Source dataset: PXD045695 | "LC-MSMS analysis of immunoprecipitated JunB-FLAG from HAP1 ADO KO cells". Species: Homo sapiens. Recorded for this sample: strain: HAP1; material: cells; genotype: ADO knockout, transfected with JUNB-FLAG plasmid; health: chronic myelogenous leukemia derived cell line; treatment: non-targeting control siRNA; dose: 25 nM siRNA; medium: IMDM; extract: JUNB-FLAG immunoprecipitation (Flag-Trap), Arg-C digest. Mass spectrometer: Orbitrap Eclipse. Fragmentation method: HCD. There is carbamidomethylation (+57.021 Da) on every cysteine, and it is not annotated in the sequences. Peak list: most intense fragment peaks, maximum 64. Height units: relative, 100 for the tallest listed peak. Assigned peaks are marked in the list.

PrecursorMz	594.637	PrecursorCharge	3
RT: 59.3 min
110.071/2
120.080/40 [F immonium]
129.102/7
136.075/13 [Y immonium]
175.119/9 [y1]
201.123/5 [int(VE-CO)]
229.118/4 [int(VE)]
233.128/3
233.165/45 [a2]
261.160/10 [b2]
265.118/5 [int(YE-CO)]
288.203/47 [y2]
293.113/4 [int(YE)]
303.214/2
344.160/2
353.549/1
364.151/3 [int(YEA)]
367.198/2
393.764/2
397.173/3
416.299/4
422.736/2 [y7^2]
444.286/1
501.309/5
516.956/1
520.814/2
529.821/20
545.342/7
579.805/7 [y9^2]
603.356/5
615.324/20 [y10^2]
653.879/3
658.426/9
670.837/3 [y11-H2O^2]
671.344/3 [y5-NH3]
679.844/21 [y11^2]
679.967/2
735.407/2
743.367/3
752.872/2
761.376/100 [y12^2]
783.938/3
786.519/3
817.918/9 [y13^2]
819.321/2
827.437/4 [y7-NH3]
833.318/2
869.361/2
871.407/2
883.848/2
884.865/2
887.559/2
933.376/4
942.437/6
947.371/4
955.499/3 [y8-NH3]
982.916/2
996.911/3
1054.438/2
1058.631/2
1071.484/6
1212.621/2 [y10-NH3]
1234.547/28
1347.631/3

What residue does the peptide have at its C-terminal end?
Arginine, R.

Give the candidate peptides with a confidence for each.
FIYEAWQGVERDLR [99%]